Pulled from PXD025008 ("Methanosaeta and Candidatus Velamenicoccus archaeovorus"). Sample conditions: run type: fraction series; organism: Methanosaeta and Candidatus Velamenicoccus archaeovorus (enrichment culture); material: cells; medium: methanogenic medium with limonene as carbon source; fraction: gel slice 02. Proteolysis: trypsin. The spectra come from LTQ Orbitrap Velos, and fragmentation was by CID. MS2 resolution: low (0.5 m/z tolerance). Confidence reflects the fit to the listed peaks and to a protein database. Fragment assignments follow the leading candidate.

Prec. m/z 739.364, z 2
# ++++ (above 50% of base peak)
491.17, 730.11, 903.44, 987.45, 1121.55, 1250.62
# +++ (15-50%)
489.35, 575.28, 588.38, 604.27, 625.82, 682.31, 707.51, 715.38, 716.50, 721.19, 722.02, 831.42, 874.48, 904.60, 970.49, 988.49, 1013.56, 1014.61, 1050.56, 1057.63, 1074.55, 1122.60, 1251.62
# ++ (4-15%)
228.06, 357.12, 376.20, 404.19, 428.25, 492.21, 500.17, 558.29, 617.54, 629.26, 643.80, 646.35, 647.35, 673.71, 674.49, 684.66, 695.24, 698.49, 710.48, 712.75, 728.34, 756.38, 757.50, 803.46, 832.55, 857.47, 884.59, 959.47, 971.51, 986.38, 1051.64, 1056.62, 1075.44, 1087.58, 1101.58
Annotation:
y_3 404.19
y_4 491.17
y_5 604.27
y_8 903.44
y_9 1050.56
y_10 1121.55
y_11 1250.62
y_11^2+ 625.82
y_12^2+ 682.31
b_2 228.06
b_3 357.12
b_4 428.25
b_5 575.28
b_8 874.48
b_9 987.45
b_10 1074.55
y_6-18 715.38
b_5-17 558.29
b_7-17 728.34
b_8-17 857.47
b_9-17 970.49
a_9 959.47
prec-18^2+ 730.11
y_4 isotope 492.21
y_8 isotope 904.60
b_9-17 isotope 971.51
b_9 isotope 988.49
y_9 isotope 1051.64
b_10 isotope 1075.44
y_10 isotope 1122.60
y_11 isotope 1251.62
Peptide matches:
  NIEAM[Oxidation]GLEISQEK | near certain
Monoisotopic mass: 1476.7130 Da | Matched intensity: 66% | Bonds covered: 8 of 12 | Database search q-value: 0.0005 | Measured neutral mass: 1476.713 Da | Stretches of unproven order: G6-E8, Q11-K13